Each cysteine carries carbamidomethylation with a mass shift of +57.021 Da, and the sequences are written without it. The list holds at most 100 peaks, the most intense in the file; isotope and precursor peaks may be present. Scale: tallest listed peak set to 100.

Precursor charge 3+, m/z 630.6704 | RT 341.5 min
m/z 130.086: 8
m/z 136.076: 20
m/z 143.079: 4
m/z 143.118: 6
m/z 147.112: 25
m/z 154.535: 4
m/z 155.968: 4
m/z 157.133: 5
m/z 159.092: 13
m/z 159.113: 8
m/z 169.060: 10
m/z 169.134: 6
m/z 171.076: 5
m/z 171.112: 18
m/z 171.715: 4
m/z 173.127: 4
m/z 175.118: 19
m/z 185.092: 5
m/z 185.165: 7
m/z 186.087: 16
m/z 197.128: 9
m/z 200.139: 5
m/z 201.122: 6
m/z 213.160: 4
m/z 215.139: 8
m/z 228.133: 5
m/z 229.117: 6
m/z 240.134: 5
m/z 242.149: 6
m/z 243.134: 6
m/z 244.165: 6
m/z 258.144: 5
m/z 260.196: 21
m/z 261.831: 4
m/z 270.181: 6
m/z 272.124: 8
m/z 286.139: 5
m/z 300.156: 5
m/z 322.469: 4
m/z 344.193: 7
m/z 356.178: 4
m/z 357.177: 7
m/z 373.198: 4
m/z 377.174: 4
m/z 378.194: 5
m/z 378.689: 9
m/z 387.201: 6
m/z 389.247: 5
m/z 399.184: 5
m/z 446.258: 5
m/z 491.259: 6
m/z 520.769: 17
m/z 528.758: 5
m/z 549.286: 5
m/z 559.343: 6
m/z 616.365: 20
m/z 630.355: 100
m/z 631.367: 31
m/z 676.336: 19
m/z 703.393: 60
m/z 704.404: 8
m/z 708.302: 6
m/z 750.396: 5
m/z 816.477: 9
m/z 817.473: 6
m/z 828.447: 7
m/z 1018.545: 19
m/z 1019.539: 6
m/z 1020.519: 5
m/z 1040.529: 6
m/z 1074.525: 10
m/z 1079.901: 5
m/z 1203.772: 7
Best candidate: GQTNKFPVSDISGLADLK (confidence 99%)
Calculated monoisotopic mass: 1888.9894 Da
Precursor error: -0.0 ppm
Explained intensity: 49%
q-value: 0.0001
Protein: Lipoxygenase domain-containing protein (TRIADDRAFT_63720, B3RR87)
Annotated peaks: 703.393 y7, 147.112 y1, 260.196 y2, 616.365 y6, 1018.545 y10, 676.336 b6, 171.112 int. GL, 186.087 b2, 169.060 b2-NH3, 1074.525 b10, 816.477 y8, 378.689 b7-NH3 2+, 197.128 int. PV, 130.086 y1-NH3, 344.193 int. TNK, 357.177 int. GLAD, 559.343 y5, 387.201 b7 2+, 817.473 y8 iso1, 229.117 int. DI, 143.118 int. GL-CO, 1019.539 y10 iso1, 201.122 int. IS, 169.134 int. PV-CO, 491.259 int. TNKF, 242.149 int. GLA, 528.758 b10-H2O 2+, 378.194 b7-H2O 2+, 446.258 y4, 240.134 int. ISG-H2O, 258.144 int. ISG, 300.156 int. LAD, 399.184 int. PVSD, 173.127 int. IS-CO

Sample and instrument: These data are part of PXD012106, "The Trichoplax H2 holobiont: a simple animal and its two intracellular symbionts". In terms of species, the sample is from Trichoplax sp. H2. Sample conditions: material: whole animals. Proteolysis: trypsin. Recorded with HCD fragmentation (instrument: Q Exactive).